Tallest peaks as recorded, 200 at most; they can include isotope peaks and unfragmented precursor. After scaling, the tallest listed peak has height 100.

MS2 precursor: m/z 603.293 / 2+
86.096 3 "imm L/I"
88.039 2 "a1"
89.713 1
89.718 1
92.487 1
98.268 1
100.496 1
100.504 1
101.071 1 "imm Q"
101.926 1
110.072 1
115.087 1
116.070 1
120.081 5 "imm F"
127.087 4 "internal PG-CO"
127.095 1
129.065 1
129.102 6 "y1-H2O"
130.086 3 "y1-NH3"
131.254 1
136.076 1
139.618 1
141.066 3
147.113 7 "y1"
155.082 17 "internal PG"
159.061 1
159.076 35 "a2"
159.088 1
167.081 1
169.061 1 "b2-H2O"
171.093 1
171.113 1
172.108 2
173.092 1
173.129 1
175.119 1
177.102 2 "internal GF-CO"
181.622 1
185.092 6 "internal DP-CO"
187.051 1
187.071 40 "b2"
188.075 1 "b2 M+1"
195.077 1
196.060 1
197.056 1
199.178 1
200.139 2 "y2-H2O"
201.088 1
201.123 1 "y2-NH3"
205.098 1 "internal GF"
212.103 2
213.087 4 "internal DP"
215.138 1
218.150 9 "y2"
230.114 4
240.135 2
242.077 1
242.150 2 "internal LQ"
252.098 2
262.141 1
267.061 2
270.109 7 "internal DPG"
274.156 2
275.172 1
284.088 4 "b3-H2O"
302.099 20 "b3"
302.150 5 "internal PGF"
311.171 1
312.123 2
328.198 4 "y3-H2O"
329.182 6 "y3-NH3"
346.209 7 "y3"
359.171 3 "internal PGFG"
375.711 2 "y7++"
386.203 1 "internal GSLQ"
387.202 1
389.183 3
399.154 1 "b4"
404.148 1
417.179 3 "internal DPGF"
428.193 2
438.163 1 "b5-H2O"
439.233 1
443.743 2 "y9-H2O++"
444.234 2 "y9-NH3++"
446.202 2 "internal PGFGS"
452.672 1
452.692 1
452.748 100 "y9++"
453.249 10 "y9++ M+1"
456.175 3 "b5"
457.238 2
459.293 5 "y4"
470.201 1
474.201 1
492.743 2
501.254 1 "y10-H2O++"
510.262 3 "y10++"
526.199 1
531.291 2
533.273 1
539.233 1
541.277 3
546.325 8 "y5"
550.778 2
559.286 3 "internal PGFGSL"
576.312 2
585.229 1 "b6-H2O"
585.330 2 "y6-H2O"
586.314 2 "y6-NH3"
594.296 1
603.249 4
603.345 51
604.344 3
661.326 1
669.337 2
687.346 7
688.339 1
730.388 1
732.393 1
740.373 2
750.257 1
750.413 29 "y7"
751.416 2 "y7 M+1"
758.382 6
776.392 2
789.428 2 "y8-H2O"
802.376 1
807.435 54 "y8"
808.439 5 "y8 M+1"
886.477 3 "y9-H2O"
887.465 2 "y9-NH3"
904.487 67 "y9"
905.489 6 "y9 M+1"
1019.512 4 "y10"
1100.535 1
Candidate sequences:
- DADPGFGSLQAK (high, 99%)
Calculated monoisotopic mass: 1204.5724 Da | Protein: Probable alpha,alpha-trehalose-phosphate synthase [UDP-forming] 7 (TPS7, Q9LMI0) | Observed mass: 1204.571 Da | Order not fixed by the main ion series: D1-A2, F6-G7

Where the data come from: Sample origin: Arabidopsis thaliana. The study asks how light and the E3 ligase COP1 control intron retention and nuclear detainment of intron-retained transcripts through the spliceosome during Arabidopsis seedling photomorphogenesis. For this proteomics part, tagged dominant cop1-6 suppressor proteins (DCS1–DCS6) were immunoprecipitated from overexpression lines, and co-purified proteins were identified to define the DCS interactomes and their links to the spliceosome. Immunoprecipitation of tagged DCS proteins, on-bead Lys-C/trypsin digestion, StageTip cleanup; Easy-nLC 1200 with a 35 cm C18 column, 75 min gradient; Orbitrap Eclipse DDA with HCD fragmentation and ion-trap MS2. Sample conditions: genotype: DCS3 overexpression (HA tag); treatment: immunoprecipitation bait DCS3 (HA tag). Proteolytic enzyme: trypsin. Peptides were fragmented with HCD.